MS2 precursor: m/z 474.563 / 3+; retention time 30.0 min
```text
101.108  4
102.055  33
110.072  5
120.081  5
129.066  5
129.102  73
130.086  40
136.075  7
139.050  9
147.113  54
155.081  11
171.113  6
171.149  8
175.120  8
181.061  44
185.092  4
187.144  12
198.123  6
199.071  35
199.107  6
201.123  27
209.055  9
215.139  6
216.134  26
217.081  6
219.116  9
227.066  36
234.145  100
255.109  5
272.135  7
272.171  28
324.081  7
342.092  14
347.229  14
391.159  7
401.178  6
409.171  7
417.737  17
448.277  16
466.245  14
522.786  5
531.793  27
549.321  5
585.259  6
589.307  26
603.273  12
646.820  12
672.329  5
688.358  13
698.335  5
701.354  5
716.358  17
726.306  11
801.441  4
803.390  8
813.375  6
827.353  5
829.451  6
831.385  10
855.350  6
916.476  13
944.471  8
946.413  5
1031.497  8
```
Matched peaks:
mz,ion
147.113,y1 +K
234.145,y2 +S
347.229,y3 +I
448.277,y4 +T
549.321,y5 +T
417.737,y7++ +RE
531.793,y9++ +LD
589.307,y10++ +D
646.820,y11++ +D
129.102,y1-H2O
130.086,y1-NH3
216.134,y2-H2O
466.245,y8-H2O++
522.786,y9-H2O++
227.066,b2-H2O
342.092,b3-H2O
726.306,b6-H2O
855.350,b7-H2O
102.055,a1
217.081,a2
187.144,int. TI-CO
201.123,int. IS
215.139,int. TI
272.135,int. DR
401.178,int. DRE
101.108,Imm-K
Best candidate: EDDLDRETTISK [secure, 99%]
Modifications: none; Molecular formula: C57H96N16O26; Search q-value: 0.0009; Source protein: Zinc finger protein ZIPIC (ZIPIC, Q9VAB8); Protein positions: 95-106; Protein's organism: Drosophila melanogaster; Observed mass: 1420.667 Da; Order taken from the database: L4-D5, R6-E7

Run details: The sample was obtained from Drosophila melanogaster. Cleavage enzyme: trypsin. Mass spectrometer: Q Exactive. Fragmentation method: HCD.